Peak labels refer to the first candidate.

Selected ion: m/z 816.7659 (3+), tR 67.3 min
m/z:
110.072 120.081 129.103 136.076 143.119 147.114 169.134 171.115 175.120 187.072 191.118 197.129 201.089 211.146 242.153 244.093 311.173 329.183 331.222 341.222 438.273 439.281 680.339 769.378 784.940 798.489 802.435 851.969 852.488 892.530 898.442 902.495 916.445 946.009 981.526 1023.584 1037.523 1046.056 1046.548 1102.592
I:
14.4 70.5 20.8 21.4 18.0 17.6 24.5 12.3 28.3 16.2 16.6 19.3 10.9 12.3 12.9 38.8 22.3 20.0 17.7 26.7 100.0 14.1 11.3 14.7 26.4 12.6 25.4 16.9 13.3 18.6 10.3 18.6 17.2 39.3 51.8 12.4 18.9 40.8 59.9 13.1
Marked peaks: 147.11 y1, 341.22 y3, 171.12 y3²⁺, 438.27 y4, 892.53 y10, 1023.58 y11, 187.07 b2, 769.38 b8, 916.45 b9, 129.10 y1-H2O, 902.50 y19-H2O²⁺, 680.34 b7-H2O, 898.44 b9-H2O, 120.08 imm(F)
Top candidate: EGPETIAAFIAEPVMGAGGVIPPPK 90%
Modifications: none | Chemical formula: C112H178N26O33S | Share of listed intensity explained: 38% | Cleavages seen: 8 of 24 | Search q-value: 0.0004 | Precursor neutral mass: 2447.276 Da | Order taken from the database: E1-G2, P3-A8, I10-V14, G16-I21

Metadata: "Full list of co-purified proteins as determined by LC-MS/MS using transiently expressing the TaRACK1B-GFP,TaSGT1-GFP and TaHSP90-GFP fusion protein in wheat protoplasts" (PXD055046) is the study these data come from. Derived from Triticum aestivum. Experimental condition: material: protoplasts; genotype: transient expression of TaSGT1-GFP; treatment: bait TaSGT1-GFP; time: 16 h after transfection; extract: immunoprecipitation eluate. Enzymatic digestion was performed using trypsin. Fragmented by HCD.